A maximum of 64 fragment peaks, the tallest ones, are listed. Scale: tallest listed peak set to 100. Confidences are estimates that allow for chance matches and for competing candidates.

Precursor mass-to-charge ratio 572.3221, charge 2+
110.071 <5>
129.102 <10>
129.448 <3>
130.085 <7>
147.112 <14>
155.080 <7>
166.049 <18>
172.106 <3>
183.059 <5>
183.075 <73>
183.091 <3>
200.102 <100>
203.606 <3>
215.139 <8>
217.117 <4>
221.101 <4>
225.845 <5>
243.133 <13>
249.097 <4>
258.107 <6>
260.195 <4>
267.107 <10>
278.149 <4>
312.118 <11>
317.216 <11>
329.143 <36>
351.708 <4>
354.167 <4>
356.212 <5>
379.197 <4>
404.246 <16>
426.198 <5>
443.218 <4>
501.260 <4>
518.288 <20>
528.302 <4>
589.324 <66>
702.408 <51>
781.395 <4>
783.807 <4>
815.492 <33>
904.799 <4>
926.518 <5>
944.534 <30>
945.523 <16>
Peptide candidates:
1. AQELIANSGLK, firm, 99%
Calculated monoisotopic mass: 1142.6295 Da
Precursor error: +0.1 ppm
Matched intensity: 81%
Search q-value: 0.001
Residues the ladder does not order: A1-Q2
Peak identities: 129.102 [y1-H2O+]; 130.085 [y1-NH3+]; 147.112 [y1+]; 172.106 [a2+]; 183.075 [b2-NH3+]; 200.102 [b2+]; 215.139 [internal EL-CO]; 243.133 [internal EL]; 258.107 [internal QE]; 260.195 [y2+]; 312.118 [b3-NH3+]; 317.216 [y3+]; 329.143 [b3+]; 351.708 [y7++]; 356.212 [internal ELI]; 404.246 [y4+]; 501.260 [y5-NH3+]; 518.288 [y5+]; 589.324 [y6+]; 702.408 [y7+]; 815.492 [y8+]; 926.518 [y9-H2O+]; 944.534 [y9+]

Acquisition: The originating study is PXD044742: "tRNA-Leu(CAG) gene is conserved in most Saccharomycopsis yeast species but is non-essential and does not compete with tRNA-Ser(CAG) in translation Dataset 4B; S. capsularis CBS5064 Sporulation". The material is from Saccharomycopsis capsularis. Conditions of this sample: strain: CBS 5064; material: cells; treatment: sporulation conditions; medium: YM agar; time: 24 days at 25 °C. The digestion used trypsin. The instrument was Q Exactive. Fragment m/z values are singly charged equivalents where a charge could be assigned, and as recorded otherwise.